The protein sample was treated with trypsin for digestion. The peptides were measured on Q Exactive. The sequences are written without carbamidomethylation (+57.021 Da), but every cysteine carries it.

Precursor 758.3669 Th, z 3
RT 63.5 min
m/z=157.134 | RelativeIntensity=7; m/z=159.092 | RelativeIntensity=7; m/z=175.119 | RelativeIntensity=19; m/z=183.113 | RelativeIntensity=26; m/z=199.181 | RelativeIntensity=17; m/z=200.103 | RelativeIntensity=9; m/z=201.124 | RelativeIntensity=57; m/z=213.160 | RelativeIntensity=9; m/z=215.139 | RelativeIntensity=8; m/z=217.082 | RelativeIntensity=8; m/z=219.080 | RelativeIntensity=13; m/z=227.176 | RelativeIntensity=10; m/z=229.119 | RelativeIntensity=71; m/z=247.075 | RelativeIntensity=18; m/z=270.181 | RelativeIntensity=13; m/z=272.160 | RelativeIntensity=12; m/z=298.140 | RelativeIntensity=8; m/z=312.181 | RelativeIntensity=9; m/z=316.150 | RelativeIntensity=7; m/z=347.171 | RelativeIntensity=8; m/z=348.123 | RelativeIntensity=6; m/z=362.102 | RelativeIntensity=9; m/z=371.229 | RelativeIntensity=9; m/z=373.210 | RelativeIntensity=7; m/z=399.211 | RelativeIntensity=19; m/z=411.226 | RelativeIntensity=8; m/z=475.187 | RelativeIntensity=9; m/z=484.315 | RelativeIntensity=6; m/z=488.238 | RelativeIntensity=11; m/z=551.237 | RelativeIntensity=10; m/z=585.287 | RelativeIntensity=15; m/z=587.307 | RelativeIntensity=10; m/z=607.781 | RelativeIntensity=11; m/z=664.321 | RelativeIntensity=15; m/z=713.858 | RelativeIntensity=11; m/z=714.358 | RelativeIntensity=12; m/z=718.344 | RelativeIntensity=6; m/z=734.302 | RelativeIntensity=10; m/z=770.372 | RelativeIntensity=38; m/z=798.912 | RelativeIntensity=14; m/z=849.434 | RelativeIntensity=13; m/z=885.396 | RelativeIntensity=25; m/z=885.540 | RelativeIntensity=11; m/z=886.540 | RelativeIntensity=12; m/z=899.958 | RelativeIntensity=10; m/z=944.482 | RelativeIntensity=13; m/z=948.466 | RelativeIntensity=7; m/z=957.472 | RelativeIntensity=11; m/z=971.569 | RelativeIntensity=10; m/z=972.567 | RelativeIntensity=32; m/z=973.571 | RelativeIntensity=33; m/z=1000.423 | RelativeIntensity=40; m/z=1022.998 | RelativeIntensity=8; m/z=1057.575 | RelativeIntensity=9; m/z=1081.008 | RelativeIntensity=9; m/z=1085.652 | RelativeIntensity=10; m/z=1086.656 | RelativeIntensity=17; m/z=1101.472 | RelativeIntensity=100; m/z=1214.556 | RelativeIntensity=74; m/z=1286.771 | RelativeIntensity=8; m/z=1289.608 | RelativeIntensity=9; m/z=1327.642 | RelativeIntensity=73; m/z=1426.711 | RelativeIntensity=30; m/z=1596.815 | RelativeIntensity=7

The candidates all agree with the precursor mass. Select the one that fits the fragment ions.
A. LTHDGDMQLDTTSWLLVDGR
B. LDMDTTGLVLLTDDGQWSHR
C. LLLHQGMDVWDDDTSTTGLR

The answer is B. The b and y ions that match come to 3 for A, 24 for B and 2 for C.

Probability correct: 0.99
Fragment matches: [(159.09, "imm W"), (175.12, "y1"), (199.18, "int(LL-CO)"), (201.12, "a2"), (213.16, "int(LV)"), (215.14, "int(LT)"), (217.08, "int(DT)"), (219.08, "int(DM-CO)"), (227.18, "int(LL)"), (229.12, "b2"), (247.08, "int(DM)"), (270.18, "int(GLV)"), (272.16, "int(TGL)"), (312.18, "y2"), (348.12, "int(MDT)"), (362.10, "int(DMD)"), (371.23, "int(TGLV)"), (373.21, "int(TTGL)"), (399.21, "y3"), (475.19, "b4"), (551.24, "y9++"), (585.29, "y4"), (607.78, "y10++"), (664.32, "y11++"), (713.86, "y12++"), (714.36, "y12++ 13C"), (734.30, "b7"), (770.37, "y6"), (798.91, "y14++"), (849.43, "y15++"), (885.40, "y7"), (899.96, "y16++"), (948.47, "y17-H2O++"), (957.47, "y17++"), (1000.42, "y8"), (1023.00, "y18++"), (1101.47, "y9"), (1214.56, "y10"), (1327.64, "y11"), (1426.71, "y12"), (1596.82, "y14")]